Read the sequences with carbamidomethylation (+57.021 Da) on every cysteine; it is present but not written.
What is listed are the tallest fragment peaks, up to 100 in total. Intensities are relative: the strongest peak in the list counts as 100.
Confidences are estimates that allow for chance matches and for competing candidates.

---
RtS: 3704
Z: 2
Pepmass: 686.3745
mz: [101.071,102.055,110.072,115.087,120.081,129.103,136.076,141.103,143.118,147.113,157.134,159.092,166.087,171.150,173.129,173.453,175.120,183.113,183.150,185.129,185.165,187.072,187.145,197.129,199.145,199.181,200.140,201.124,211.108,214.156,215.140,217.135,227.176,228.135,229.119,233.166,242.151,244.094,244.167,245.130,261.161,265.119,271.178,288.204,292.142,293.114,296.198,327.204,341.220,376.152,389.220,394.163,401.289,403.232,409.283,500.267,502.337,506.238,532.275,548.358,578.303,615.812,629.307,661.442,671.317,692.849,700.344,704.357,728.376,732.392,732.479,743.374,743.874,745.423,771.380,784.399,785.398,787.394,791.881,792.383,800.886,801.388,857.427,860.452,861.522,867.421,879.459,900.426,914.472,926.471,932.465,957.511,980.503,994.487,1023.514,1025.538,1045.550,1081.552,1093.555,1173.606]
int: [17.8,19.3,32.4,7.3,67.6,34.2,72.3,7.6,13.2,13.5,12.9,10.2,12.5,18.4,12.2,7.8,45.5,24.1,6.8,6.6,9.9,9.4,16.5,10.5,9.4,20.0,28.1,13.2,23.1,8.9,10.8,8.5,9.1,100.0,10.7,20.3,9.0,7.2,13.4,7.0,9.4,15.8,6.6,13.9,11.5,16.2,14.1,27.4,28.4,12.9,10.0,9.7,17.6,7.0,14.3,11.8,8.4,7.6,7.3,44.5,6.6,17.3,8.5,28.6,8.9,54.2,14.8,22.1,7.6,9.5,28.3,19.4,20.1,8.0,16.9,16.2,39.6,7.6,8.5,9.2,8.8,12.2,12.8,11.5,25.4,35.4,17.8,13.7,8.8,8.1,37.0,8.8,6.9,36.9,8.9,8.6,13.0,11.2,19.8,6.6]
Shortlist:
1. VVQLFGGYGYIR, fairly high
PTMs: none | Calculated monoisotopic mass: 1370.7347 Da | Error: -0.2 ppm | Explained intensity: 24% | Bond coverage: 7 of 11 | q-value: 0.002 | Observed mass: 1370.734 Da | Termini: one end was not made by the enzyme | Order not shown by the fragments: G7-Y10
Explained peaks:
136.076,immonium Y
120.081,immonium F
175.120,y1
785.398,y7
932.465,y8
341.220,int. VQL
327.204,b3
171.150,a2
101.071,immonium Q
288.204,y2
1045.550,y9
389.220,int. QLF
199.145,b2
728.376,y6
1173.606,y10
271.178,y2-NH3

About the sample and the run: Proteomic stable isotope probing was used to identify active members of mouse cecal microbiota that assimilate carbon from glucose. Cecal microbiota were incubated anaerobically in deoxygenated M9 medium with 100% U-13C glucose, and proteins were analysed by metaproteomics to measure 13C incorporation. Sample details: organism: mouse cecal microbiota; treatment: 100% U-13C glucose labelling; medium: deoxygenated M9 medium with 0.3 g/L sodium thioglycolate; setting: anaerobic incubation. Digestion protease: trypsin. These are HCD spectra acquired on Orbitrap Fusion Lumos.